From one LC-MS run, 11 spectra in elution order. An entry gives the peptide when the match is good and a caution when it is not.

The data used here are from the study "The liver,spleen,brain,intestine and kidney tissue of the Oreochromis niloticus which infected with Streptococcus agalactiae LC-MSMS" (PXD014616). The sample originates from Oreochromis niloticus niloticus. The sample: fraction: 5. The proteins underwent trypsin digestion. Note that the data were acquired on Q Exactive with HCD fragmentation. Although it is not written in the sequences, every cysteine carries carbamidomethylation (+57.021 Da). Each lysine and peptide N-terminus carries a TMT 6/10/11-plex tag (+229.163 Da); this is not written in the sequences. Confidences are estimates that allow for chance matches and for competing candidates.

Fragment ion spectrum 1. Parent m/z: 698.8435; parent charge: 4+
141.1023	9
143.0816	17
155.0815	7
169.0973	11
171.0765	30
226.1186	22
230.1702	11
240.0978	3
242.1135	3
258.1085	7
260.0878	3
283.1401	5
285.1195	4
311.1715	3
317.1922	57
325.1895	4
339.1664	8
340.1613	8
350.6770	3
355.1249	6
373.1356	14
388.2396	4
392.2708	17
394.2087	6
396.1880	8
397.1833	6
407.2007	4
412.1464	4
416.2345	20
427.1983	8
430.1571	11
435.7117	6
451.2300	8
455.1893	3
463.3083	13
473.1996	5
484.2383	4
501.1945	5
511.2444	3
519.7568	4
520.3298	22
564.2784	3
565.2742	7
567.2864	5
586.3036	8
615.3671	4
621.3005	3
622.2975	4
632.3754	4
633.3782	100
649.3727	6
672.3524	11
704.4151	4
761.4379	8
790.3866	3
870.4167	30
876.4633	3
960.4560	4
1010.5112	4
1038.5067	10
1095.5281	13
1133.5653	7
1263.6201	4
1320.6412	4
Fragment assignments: none made
Top candidate: unassigned

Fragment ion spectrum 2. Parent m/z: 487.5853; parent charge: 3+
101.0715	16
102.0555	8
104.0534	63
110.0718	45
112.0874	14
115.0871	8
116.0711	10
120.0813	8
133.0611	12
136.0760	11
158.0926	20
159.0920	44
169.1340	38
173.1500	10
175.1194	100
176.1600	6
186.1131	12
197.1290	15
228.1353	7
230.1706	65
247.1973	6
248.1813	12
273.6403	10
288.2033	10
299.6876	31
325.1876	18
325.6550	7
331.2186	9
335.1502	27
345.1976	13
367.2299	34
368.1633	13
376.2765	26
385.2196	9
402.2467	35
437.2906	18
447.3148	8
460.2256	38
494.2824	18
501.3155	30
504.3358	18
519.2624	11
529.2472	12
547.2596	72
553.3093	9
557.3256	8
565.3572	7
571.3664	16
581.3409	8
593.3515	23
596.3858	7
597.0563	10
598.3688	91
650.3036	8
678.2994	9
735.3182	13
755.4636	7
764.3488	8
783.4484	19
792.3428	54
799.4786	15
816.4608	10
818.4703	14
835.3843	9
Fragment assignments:
175.1194 → y1 +R
402.2467 → y3 +QV
501.3155 → y4 +V
598.3688 → y5 +P
299.6876 → y5 2+
783.4484 → y8 +GGA
345.1976 → b1 +D
460.2256 → b2 +D
547.2596 → b3 +S
678.2994 → b4 +M
735.3182 → b5 +G
792.3428 → b6 +G
158.0926 → y1-NH3
385.2196 → y3-NH3
581.3409 → y5-NH3
529.2472 → b3-H2O
519.2624 → a3
650.3036 → a4
764.3488 → a6
169.1340 → internal-PV-CO
197.1290 → internal-PV
228.1353 → internal-VQ
325.1876 → internal-PVQ
101.0715 → Q immonium
104.0534 → M immonium
112.0874 → R-NH3 immonium
230.1706 → tag ion
Top candidate: DDSMGGAPVQVR
Est. probability: 0.99

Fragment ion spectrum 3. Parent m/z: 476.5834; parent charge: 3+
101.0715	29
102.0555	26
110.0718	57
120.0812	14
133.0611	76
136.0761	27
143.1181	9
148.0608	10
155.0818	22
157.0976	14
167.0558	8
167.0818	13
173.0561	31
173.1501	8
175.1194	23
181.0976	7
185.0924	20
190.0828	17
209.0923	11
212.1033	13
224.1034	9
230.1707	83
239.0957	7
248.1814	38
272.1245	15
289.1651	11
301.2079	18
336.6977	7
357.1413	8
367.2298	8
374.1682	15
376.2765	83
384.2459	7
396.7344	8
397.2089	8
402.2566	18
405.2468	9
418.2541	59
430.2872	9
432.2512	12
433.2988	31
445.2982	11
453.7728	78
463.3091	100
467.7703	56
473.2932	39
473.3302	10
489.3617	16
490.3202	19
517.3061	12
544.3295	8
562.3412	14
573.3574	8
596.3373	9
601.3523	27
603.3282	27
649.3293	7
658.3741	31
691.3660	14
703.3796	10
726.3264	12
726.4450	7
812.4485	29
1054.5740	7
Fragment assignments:
133.0611 → y1 +N
190.0828 → y2 +G
374.1682 → y4 +PS
301.2079 → b1 +A
402.2566 → b2 +T
473.2932 → b3 +A
601.3523 → b4 +Q
658.3741 → b5 +G
812.4485 → b7 +PG
1054.5740 → b9 +LE
173.0561 → y2-NH3
357.1413 → y4-NH3
384.2459 → b2-H2O
445.2982 → a3
573.3574 → a4
212.1033 → internal-GPG
397.2089 → internal-PGLE
101.0715 → Q immonium
102.0555 → E immonium
230.1707 → tag ion
Top candidate: ATAQGPGLEPSGN
Est. probability: 0.99

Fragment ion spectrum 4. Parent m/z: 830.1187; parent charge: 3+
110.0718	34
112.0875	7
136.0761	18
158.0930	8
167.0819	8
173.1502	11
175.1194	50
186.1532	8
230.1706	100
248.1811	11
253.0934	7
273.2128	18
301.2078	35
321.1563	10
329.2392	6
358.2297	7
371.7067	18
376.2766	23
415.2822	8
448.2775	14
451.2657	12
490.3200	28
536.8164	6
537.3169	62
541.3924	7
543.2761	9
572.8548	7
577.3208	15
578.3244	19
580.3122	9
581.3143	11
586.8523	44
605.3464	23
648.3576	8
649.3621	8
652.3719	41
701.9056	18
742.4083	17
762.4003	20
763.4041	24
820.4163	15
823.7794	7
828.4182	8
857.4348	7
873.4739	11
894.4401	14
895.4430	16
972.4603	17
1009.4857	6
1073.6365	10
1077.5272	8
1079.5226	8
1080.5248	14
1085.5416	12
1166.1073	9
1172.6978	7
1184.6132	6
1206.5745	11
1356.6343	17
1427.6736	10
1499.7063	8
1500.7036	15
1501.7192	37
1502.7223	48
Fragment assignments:
376.2766 → y1 +K
490.3200 → y2 +N
605.3464 → y3 +N[Deamidated]
742.4083 → y4 +H
371.7067 → y4 2+
857.4348 → y5 +D
972.4603 → y6 +D
1085.5416 → y7 +L
543.2761 → y7 2+
1184.6132 → y8 +V
415.2822 → b3 2+ +KIE
1073.6365 → b5 +ED
537.3169 → b5 2+
1172.6978 → b6 +V
586.8523 → b6 2+
652.3719 → b7 2+ +M
701.9056 → b8 2+ +V
873.4739 → b11 2+ +LDD
823.7794 → prec-H2O 3+
110.0718 → H immonium
230.1706 → tag ion
Top candidate: KIEEDVMVLDDHN[Deamidated]NK selected as M+1
Est. probability: 0.90

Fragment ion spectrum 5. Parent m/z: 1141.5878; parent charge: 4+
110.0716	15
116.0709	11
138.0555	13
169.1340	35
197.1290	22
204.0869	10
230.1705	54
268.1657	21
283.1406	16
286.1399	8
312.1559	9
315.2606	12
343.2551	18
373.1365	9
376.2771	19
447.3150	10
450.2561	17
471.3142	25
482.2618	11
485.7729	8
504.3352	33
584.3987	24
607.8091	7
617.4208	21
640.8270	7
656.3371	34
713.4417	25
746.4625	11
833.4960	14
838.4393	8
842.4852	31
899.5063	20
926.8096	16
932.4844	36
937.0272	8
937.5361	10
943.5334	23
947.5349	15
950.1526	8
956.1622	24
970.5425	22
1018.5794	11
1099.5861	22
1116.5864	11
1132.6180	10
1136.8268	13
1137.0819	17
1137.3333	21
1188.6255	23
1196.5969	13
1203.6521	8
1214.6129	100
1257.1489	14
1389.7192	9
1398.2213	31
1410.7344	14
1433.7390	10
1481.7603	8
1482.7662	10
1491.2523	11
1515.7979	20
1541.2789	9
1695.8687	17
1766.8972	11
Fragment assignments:
376.2771 → y1 +K
447.3150 → y2 +A
504.3352 → y3 +G
617.4208 → y4 +L
746.4625 → y5 +E
833.4960 → y6 +S
947.5349 → y7 +N
1018.5794 → y8 +A
1132.6180 → y9 +N
1203.6521 → y10 +A
1515.7979 → y13 +PNT
937.0272 → y14 2+ +K
1188.6255 → y19 2+
1257.1489 → y20 2+ +H
838.4393 → y20 3+
1398.2213 → y23 2+ +PGQ
932.4844 → y23 3+
1433.7390 → y24 2+ +A
956.1622 → y24 3+
1491.2523 → y25 2+ +D
1116.5864 → y29 3+
343.2551 → b1 +L
471.3142 → b2 +Q
584.3987 → b3 +I
713.4417 → b4 +E
842.4852 → b5 +E
899.5063 → b6 +G
970.5425 → b7 +A
1099.5861 → b8 +E
1214.6129 → b9 +D
1410.7344 → b11 +PV
1481.7603 → b12 +A
1695.8687 → b14 +VD
1766.8972 → b15 +A
1389.7192 → y23-NH3 2+
1196.5969 → b9-H2O
315.2606 → a1
1136.8268 → prec-NH3 4+
169.1340 → internal-PV-CO
197.1290 → internal-PV
268.1657 → internal-PVA
283.1406 → internal-PGQ
286.1399 → internal-AVD
312.1559 → internal-DPV
373.1365 → internal-GAED
482.2618 → internal-PVAVD
110.0716 → H immonium
230.1705 → tag ion
937.5361 → y14 2+ 13C
1137.0819 → prec-NH3 4+ 13C
1137.3333 → prec-NH3 4+ 13C2
1482.7662 → b12 13C
Top candidate: LQIEEGAEDPVAVDAPGQHTGSEEKPNTANANSELGAK selected as M+2
Est. probability: 0.98

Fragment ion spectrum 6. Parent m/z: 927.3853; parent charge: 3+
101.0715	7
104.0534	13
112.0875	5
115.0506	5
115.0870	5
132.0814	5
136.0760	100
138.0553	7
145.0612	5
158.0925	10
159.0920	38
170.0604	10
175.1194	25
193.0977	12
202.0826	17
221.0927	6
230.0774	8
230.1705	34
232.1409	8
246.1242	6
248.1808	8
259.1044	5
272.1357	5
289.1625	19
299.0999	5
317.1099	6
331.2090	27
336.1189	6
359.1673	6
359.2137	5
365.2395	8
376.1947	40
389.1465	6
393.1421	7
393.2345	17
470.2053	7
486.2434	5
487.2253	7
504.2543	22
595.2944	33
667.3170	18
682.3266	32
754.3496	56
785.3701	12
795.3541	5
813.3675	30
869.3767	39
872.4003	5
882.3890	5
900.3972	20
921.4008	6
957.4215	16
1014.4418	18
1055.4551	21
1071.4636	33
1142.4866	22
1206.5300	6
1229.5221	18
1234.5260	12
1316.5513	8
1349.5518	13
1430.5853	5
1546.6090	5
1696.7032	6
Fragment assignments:
175.1194 → y1 +R
232.1409 → y2 +G
289.1625 → y3 +G
376.1947 → y4 +S
504.2543 → y5 +Q
667.3170 → y6 +Y
754.3496 → y7 +S
869.3767 → y8 +D
1055.4551 → y9 +W
1142.4866 → y10 +S
1229.5221 → y11 +S
1316.5513 → y12 +S
1430.5853 → y13 +N
393.2345 → b1 +Y
595.2944 → b3 +SD
682.3266 → b4 +S
813.3675 → b5 +M
900.3972 → b6 +S
957.4215 → b7 +G
1014.4418 → b8 +G
1071.4636 → b9 +G
1234.5260 → b10 +Y
1349.5518 → b11 +D
158.0925 → y1-NH3
272.1357 → y3-NH3
359.1673 → y4-NH3
486.2434 → y5-H2O
487.2253 → y5-NH3
795.3541 → b5-H2O
882.3890 → b6-H2O
365.2395 → a1
785.3701 → a5
872.4003 → a6
1206.5300 → a10
115.0506 → internal-GG
145.0612 → internal-SG
193.0977 → internal-GY-CO
202.0826 → internal-NS
221.0927 → internal-GY
230.0774 → internal-DN
259.1044 → internal-SGGG
299.0999 → internal-DNS-H2O
317.1099 → internal-DNS
336.1189 → internal-GYD
389.1465 → internal-SWD
393.1421 → internal-YDN
101.0715 → Q immonium
104.0534 → M immonium
112.0875 → R-NH3 immonium
136.0760 → Y immonium
159.0920 → W immonium
230.1705 → tag ion
Top candidate: YSDSMSGGGYDNSSSWDSYQSGGR selected as M+1
Est. probability: 0.95

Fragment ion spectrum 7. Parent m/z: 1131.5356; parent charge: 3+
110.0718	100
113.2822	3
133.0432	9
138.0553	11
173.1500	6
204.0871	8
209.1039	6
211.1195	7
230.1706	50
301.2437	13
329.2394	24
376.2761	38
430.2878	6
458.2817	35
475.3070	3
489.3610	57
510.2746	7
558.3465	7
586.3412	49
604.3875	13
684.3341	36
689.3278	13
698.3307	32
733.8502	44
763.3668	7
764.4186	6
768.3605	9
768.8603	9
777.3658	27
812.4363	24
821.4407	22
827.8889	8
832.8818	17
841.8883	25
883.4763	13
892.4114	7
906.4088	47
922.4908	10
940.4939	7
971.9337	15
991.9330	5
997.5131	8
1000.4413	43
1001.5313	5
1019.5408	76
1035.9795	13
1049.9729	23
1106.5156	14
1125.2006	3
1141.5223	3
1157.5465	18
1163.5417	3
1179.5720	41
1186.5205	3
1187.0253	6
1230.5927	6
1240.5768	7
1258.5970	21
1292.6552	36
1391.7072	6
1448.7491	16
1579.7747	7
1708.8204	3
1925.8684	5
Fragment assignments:
376.2761 → y1 +K
489.3610 → y2 +L
604.3875 → y3 +D
764.4186 → y4 +C
821.4407 → y5 +G
922.4908 → y6 +T
1019.5408 → y7 +P
510.2746 → y7 2+
1179.5720 → y8 +C
1292.6552 → y9 +L
1448.7491 → y11 +GV
1579.7747 → y12 +M
1708.8204 → y13 +E
329.2394 → b1 +V
458.2817 → b2 +E
586.3412 → b3 +Q
812.4363 → b5 +PE
883.4763 → b6 +A
940.4939 → b7 +G
997.5131 → b8 +G
1157.5465 → b9 +C
1258.5970 → b10 +T
698.3307 → b11 2+ +H
733.8502 → b12 2+ +A
777.3658 → b13 2+ +S
841.8883 → b14 2+ +E
906.4088 → b15 2+ +E
971.9337 → b16 2+ +M
1000.4413 → b17 2+ +G
1049.9729 → b18 2+ +V
1106.5156 → b19 2+ +L
1186.5205 → b20 2+ +C
1001.5313 → y7-H2O
1240.5768 → b10-H2O
689.3278 → b11-H2O 2+
768.3605 → b13-H2O 2+
832.8818 → b14-H2O 2+
991.9330 → b17-NH3 2+
301.2437 → a1
430.2878 → a2
558.3465 → a3
1230.5927 → a10
1125.2006 → prec-NH3 3+
209.1039 → internal-HA
110.0718 → H immonium
133.0432 → C(cam) immonium
230.1706 → tag ion
768.8603 → b13-H2O 2+ 13C
1187.0253 → b20 2+ 13C
Top candidate: VEQPEAGGCTHASEEMGVLCPTGCDLK selected as M+2
Est. probability: 0.99

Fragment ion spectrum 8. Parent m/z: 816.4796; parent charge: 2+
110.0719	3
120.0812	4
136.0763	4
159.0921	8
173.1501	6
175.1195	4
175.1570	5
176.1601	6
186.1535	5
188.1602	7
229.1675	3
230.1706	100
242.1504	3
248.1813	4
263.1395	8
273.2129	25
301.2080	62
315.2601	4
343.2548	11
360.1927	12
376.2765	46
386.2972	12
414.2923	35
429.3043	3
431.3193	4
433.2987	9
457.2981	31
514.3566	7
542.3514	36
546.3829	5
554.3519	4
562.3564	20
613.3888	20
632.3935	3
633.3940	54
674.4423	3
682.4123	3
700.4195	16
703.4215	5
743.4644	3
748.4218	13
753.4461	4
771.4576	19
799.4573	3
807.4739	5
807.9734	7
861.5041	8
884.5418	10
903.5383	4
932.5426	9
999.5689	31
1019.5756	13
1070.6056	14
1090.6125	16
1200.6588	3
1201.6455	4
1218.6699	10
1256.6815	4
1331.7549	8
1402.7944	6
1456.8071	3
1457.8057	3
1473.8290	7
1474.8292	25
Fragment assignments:
376.2765 → y1 +K
562.3564 → y2 +W
633.3940 → y3 +A
748.4218 → y4 +N[Deamidated]
861.5041 → y5 +L
932.5426 → y6 +A
1019.5756 → y7 +S
1090.6125 → y8 +A
1218.6699 → y9 +Q
1331.7549 → y10 +L
301.2080 → b1 +A
414.2923 → b2 +L
542.3514 → b3 +Q
613.3888 → b4 +A
700.4195 → b5 +S
771.4576 → b6 +A
884.5418 → b7 +L
999.5689 → b8 +N[Deamidated]
1070.6056 → b9 +A
1256.6815 → b10 +W
1200.6588 → y9-H2O
1201.6455 → y9-NH3
682.4123 → b5-H2O
753.4461 → b6-H2O
273.2129 → a1
386.2972 → a2
514.3566 → a3
743.4644 → a6
807.4739 → prec-H2O 2+
807.9734 → prec-NH3 2+
242.1504 → internal-LQ
159.0921 → W immonium
230.1706 → tag ion
Top candidate: ALQASALN[Deamidated]AWK
Est. probability: 0.99

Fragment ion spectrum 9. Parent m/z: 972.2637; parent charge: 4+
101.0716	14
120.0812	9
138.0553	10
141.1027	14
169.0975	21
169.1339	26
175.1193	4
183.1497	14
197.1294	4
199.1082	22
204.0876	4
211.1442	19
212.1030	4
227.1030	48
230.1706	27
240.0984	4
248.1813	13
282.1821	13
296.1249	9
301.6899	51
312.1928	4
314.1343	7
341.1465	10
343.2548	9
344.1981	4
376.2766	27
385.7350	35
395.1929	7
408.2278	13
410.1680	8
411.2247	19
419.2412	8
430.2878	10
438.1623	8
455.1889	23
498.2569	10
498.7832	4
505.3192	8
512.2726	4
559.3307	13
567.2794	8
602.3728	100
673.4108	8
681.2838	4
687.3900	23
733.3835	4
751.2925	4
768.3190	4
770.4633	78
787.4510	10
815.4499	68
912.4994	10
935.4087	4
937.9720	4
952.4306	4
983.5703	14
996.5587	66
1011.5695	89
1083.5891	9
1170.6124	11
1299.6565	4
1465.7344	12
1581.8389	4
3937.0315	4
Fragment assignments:
376.2766 → y1 +K
505.3192 → y2 +E
602.3728 → y3 +P
301.6899 → y3 2+
673.4108 → y4 +A
770.4633 → y5 +P
385.7350 → y5 2+
996.5587 → y7 +PE
498.7832 → y7 2+
1083.5891 → y8 +S
1170.6124 → y9 +S
1299.6565 → y10 +E
343.2548 → b1 +I
430.2878 → b2 +S
559.3307 → b3 +E
687.3900 → b4 +Q
815.4499 → b5 +Q
912.4994 → b6 +P
1011.5695 → b7 +V
787.4510 → a5
983.5703 → a7
141.1027 → internal-PA-CO
169.0975 → internal-PA
169.1339 → internal-PV-CO
183.1497 → internal-PL-CO
197.1294 → internal-PV
199.1082 → internal-TP
211.1442 → internal-PL
212.1030 → internal-NP
227.1030 → internal-PE
282.1821 → internal-PLA
296.1249 → internal-PES-H2O
312.1928 → internal-TPL
314.1343 → internal-PES
341.1465 → internal-PEN
395.1929 → internal-PEPA
411.2247 → internal-PLAE
455.1889 → internal-PENN
498.2569 → internal-PESLA
681.2838 → internal-PENNPE
101.0716 → Q immonium
230.1706 → tag ion
Top candidate: ISEQQPVPENNPESLALQTPLAESSPEPAPEK selected as M+1
Est. probability: 0.98

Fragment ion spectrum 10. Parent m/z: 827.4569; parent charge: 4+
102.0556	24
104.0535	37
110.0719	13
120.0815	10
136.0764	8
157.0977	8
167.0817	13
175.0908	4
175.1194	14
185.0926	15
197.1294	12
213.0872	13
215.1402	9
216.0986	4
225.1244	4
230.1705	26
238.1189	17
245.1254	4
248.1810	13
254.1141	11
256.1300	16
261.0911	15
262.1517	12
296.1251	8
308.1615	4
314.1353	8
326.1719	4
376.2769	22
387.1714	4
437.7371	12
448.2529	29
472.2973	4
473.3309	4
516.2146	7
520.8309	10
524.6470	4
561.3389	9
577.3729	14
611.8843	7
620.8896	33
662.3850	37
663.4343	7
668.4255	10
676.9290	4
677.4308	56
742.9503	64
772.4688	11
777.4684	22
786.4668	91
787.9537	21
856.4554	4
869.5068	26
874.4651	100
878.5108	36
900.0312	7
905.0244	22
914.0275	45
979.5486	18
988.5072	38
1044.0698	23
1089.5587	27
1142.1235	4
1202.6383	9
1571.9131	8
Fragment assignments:
175.1194 → y1 +R
262.1517 → y2 +S
448.2529 → y4 +SV
561.3389 → y5 +I
662.3850 → y6 +T
874.4651 → y8 +PD
437.7371 → y8 2+
988.5072 → y9 +N
1089.5587 → y10 +T
1202.6383 → y11 +L
472.2973 → b2 +LE
520.8309 → b5 2+ +KPN
577.3729 → b6 2+ +I
620.8896 → b7 2+ +S
677.4308 → b8 2+ +L
742.9503 → b9 2+ +M
786.4668 → b10 2+ +S
878.5108 → b12 2+ +PS
914.0275 → b13 2+ +A
245.1254 → y2-NH3
856.4554 → y8-H2O
611.8843 → b7-H2O 2+
668.4255 → b8-H2O 2+
777.4684 → b10-H2O 2+
869.5068 → b12-H2O 2+
905.0244 → b13-H2O 2+
157.0977 → internal-SP-CO
167.0817 → internal-SP-H2O
185.0926 → internal-SP
197.1294 → internal-LT-H2O
213.0872 → internal-PD
215.1402 → internal-LT
216.0986 → internal-TN
238.1189 → internal-PSA-H2O
256.1300 → internal-PSA
296.1251 → internal-PDT-H2O
314.1353 → internal-PDT
102.0556 → E immonium
104.0535 → M immonium
230.1705 → tag ion
Top candidate: LEKPNISLMSPSAM[Oxidation]ELTNPDTISVSR selected as M+2
Est. probability: 0.90

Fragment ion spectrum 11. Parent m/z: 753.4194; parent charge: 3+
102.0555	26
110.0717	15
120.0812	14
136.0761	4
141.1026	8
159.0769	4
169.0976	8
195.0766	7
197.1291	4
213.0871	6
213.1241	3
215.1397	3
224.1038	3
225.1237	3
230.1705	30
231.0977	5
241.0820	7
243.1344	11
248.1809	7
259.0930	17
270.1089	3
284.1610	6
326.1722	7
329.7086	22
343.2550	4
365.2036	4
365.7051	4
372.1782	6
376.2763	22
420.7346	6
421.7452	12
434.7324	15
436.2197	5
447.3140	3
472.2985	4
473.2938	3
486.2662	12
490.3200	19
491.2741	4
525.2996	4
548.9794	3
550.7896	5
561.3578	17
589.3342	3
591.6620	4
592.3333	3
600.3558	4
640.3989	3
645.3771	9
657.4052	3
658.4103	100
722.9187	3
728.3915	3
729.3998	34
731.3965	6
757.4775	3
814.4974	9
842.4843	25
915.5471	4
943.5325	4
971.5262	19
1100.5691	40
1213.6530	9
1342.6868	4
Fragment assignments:
376.2763 → y1 +K
490.3200 → y2 +N
561.3578 → y3 +A
658.4103 → y4 +P
329.7086 → y4 2+
757.4775 → y5 +V
814.4974 → y6 +G
915.5471 → y7 +T
343.2550 → b1 +L
472.2985 → b2 +E
600.3558 → b3 +Q
729.3998 → b4 +E
842.4843 → b5 +I
971.5262 → b6 +E
1100.5691 → b7 +E
1213.6530 → b8 +L
1342.6868 → b9 +E
473.2938 → y2-NH3
640.3989 → y4-H2O
943.5325 → a6
141.1026 → internal-PA-CO
159.0769 → internal-TG
169.0976 → internal-PA
197.1291 → internal-VP
213.0871 → internal-ET-H2O
215.1397 → internal-EI-CO
225.1237 → internal-EI-H2O
231.0977 → internal-ET
241.0820 → internal-EE-H2O
243.1344 → internal-EI
259.0930 → internal-EE
372.1782 → internal-EIE
102.0555 → E immonium
230.1705 → tag ion
Top candidate: LEQEIEELETGVPANK selected as M+1
Est. probability: 0.99